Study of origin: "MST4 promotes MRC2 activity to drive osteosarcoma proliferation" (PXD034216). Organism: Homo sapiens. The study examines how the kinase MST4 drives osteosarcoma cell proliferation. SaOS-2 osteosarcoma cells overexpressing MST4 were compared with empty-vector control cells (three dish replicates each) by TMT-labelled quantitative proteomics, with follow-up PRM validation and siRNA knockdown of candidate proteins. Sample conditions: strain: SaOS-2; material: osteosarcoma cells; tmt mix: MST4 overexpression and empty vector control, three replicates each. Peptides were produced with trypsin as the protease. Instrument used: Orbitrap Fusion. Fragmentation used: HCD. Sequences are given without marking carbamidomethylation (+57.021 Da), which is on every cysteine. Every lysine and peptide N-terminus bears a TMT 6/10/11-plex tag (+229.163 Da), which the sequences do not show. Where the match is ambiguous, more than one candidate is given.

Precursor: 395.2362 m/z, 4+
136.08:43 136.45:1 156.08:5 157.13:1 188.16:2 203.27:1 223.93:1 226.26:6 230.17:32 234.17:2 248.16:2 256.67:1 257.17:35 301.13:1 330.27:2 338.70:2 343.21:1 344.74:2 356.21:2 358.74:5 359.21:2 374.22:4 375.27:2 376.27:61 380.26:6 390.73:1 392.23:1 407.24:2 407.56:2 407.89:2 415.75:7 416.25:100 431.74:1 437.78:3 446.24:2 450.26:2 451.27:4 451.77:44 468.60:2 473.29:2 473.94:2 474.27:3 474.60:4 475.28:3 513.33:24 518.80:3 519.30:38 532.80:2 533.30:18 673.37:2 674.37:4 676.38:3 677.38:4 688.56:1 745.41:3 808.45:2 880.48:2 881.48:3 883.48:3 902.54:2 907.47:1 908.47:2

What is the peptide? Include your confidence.
EKDAYHK
Match confidence: confident
Other possibilities: nothing close

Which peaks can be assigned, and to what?
416.25: b3^2+
376.27: y1
451.77: b4^2+
136.08: immonium Y
257.17: y2^2+
230.17: whole tag
513.33: y2
533.30: b5^2+
358.74: b2^2+
374.22: y4^2+
407.24: y6^3+
338.70: y3^2+
902.54: b4
473.29: int KD
301.13: int YH
390.73: prec-H2O^4+
431.74: y5^2+

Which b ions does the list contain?
b2, b3, b4 and b5.

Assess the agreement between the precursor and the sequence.
Against the calculated m/z of 395.2368, the error is -1.6 ppm.

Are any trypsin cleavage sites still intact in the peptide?
The missed-cleavage count is 1, with no cut after K2.

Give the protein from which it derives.
Nucleolar transcription factor 1 (UBTF, P17480), residues 339 to 345.